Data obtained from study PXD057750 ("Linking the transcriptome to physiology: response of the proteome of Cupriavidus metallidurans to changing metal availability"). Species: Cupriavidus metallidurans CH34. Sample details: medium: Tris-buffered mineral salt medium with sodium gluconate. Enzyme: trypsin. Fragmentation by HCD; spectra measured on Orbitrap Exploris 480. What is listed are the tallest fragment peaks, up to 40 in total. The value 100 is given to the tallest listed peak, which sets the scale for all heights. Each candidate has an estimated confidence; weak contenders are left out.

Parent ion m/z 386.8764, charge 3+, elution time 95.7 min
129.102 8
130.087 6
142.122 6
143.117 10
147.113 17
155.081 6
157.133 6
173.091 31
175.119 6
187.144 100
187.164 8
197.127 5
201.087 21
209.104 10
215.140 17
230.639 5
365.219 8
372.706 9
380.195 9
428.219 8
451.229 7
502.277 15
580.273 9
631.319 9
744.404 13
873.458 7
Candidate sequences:
1) TLAELEHAFK	99%
Theoretical neutral mass: 1157.6081 Da
Precursor mass error: -0.6 ppm
Bonds covered: 6 of 9
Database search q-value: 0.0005
Protein: Small ribosomal subunit protein bS6 (rpsF, Q1LLW8)
Protein's organism: Cupriavidus metallidurans
Order taken from the database: T1-L2, A3-E4, A8-F9
Identified fragments:
129.102 8 y1-H2O
130.087 6 y1-NH3
142.122 6 ?
143.117 10 ?
147.113 17 y1
155.081 6 ?
157.133 6 ?
173.091 31 int(AE-CO)
175.119 6 ?
187.144 100 a2
187.164 8 ?
197.127 5 b2-H2O
201.087 21 int(AE)
209.104 10 int(HA)
215.140 17 b2
230.639 5 ?
365.219 8 y3
372.706 9 y6²⁺
380.195 9 int(LEH)
428.219 8 y7-H2O²⁺
451.229 7 int(LEHA)
502.277 15 y4
580.273 9 ?
631.319 9 y5
744.404 13 y6
873.458 7 ?